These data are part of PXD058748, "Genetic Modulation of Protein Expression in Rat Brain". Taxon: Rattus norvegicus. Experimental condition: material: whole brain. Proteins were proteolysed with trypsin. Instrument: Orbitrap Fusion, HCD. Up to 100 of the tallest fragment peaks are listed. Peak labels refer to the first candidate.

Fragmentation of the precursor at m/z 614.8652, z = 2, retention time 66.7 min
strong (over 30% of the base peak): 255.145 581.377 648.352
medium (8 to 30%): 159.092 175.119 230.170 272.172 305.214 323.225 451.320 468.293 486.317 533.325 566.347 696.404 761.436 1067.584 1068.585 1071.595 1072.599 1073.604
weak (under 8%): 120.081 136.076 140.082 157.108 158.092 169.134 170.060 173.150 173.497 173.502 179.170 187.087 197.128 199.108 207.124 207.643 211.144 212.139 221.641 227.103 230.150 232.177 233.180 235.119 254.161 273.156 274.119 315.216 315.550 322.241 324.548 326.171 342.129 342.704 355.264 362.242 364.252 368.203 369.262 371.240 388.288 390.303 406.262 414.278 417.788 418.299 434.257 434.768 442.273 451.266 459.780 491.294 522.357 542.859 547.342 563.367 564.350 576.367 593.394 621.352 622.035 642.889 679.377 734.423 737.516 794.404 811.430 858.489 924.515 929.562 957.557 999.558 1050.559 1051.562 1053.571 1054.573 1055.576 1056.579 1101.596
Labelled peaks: 175.119 is y1 | 272.172 is y2 | 371.240 is y3 | 468.293 is y4 | 581.377 is y5 | 696.404 is y6 | 811.430 is y7 | 418.299 is b1 | 533.325 is b2 | 648.352 is b3 | 761.436 is b4 | 858.489 is b5 | 957.557 is b6 | 157.108 is y1-H2O | 158.092 is y1-NH3 | 254.161 is y2-H2O | 255.145 is y2-NH3 | 451.266 is y4-NH3 | 564.350 is y5-NH3 | 679.377 is y6-NH3 | 794.404 is y7-NH3 | 390.303 is a1 | 929.562 is a6 | 169.134 is internal PV-CO | 197.128 is internal PV | 211.144 is internal LP | 326.171 is internal DLP | 305.214 is cleaved tag
Candidates:
* (tmtpro)-LDDLPVPR	99%
Modified residues: a TMTpro tag on the N-terminus; Chemical formula: C49[13C]7H94N12[15N]2O16; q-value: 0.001; Protein: Zinc finger FYVE domain-containing protein 16 (Zfyve16, D4ADF6); Residues whose order the peaks leave open: none